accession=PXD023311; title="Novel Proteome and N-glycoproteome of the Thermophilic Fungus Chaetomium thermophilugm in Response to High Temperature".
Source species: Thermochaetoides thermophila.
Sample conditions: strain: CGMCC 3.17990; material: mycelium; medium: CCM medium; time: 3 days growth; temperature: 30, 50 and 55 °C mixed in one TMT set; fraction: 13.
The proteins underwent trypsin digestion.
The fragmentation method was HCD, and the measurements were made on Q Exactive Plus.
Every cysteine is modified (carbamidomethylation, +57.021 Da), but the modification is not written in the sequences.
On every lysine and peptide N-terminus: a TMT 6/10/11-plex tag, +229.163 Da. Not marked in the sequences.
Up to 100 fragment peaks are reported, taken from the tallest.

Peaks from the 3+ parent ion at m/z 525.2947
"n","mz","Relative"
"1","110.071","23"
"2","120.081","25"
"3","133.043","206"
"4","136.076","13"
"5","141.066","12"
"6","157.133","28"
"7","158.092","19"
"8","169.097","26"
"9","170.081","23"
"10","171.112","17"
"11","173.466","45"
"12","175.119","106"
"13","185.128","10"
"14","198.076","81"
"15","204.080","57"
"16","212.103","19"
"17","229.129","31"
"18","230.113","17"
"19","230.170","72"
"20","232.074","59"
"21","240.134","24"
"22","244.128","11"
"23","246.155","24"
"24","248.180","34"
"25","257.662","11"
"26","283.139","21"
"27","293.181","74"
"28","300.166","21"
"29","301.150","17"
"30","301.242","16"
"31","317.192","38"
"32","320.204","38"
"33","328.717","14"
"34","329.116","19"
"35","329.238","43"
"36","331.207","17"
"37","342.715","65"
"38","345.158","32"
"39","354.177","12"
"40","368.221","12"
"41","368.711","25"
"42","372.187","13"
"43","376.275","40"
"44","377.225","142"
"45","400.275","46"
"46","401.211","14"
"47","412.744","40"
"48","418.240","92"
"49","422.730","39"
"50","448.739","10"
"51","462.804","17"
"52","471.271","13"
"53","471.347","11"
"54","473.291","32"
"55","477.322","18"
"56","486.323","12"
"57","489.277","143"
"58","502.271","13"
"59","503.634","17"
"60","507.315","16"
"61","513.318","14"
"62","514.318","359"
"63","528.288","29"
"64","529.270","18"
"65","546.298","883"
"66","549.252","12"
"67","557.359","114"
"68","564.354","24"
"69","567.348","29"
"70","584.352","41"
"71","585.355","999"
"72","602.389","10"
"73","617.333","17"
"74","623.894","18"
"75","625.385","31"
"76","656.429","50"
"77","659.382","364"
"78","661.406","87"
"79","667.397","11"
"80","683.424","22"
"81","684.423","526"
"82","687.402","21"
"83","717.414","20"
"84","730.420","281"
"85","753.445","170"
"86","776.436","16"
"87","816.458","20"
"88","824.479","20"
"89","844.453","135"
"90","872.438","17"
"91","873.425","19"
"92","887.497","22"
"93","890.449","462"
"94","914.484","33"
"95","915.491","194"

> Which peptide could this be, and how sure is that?
#1 VANAVCALGATAAR (0.99)

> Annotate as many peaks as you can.
y1 175.119
y2 246.155
y3 317.192
y4 418.240
y5 489.277
y6 546.298
y7 659.382
y8 730.420
y9 890.449
b1 329.238
b2 400.275
b3 514.318
b4 585.355
b5 684.423
b6 844.453
b7 915.491
y1-NH3 158.092
y2-NH3 229.129
y3-NH3 300.166
y4-NH3 401.211
y5-H2O 471.271
y6-H2O 528.288
y6-NH3 529.270
y9-H2O 872.438
y9-NH3 873.425
b4-H2O 567.348
b5-NH3 667.397
a1 301.242
a3 486.323
a4 557.359
a5 656.429
a6 816.458
a7 887.497
int AL-CO 157.133
int AV 171.112
int AL 185.128
int CA-CO 204.080
int GAT-H2O 212.103
int GAT 230.113
int CA 232.074
int ATA 244.128
int GATA 301.150
int CAL 345.158
immonium C(cam) 133.043
tag ion 230.170

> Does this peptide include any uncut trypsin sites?
None.

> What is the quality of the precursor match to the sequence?
That is an error of +0.9 ppm, since the calculated m/z is 525.2942.

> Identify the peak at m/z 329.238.
Identity of m/z 329.238: b1 - the first residue (V), charge 1+.

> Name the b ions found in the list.
b1, b2, b3, b4, b5, b6 and b7.